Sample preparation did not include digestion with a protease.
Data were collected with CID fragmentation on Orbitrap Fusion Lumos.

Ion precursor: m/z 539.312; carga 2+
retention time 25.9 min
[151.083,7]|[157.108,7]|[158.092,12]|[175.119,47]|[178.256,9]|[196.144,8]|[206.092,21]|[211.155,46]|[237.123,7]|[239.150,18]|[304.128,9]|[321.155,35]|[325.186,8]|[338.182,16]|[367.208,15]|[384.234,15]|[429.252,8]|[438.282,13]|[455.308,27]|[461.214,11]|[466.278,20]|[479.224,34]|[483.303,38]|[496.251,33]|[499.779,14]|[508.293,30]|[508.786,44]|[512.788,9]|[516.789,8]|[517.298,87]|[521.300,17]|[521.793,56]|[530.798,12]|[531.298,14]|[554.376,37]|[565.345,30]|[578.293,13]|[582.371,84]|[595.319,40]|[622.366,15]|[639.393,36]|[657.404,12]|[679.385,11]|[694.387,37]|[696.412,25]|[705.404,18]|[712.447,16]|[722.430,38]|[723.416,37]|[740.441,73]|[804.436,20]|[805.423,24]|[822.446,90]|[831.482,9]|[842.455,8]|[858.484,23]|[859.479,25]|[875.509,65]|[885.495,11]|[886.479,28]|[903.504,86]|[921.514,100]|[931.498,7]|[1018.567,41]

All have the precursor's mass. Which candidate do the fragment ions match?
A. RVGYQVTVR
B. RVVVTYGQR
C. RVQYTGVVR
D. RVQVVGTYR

Final answer: D, RVQVVGTYR.

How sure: 99%
Annotation:
m/z 921.514: y8+
m/z 822.446: y7+
m/z 903.504: b8+
m/z 582.371: b5+
m/z 740.441: b7+
m/z 875.509: a8+
m/z 175.119: y1+
m/z 595.319: y5+
m/z 722.430: b7-H2O+
m/z 483.303: b4+
m/z 694.387: y6+
m/z 723.416: b7-NH3+
m/z 554.376: a5+
m/z 639.393: b6+
m/z 321.155: y2-NH3+
m/z 479.224: y4-NH3+
m/z 496.251: y4+
m/z 565.345: b5-NH3+
m/z 886.479: b8-NH3+
m/z 455.308: a4+
m/z 805.423: y7-NH3+
m/z 804.436: y7-H2O+
m/z 466.278: b4-NH3+
m/z 239.150: b2-NH3+
m/z 712.447: a7+
m/z 338.182: y2+
m/z 384.234: b3+
m/z 622.366: b6-NH3+
m/z 367.208: b3-NH3+
m/z 531.298: p-NH3++ isotope
m/z 578.293: y5-NH3+
m/z 530.798: p-NH3++
m/z 158.092: y1-NH3+
m/z 885.495: b8-H2O+
m/z 157.108: y1-H2O+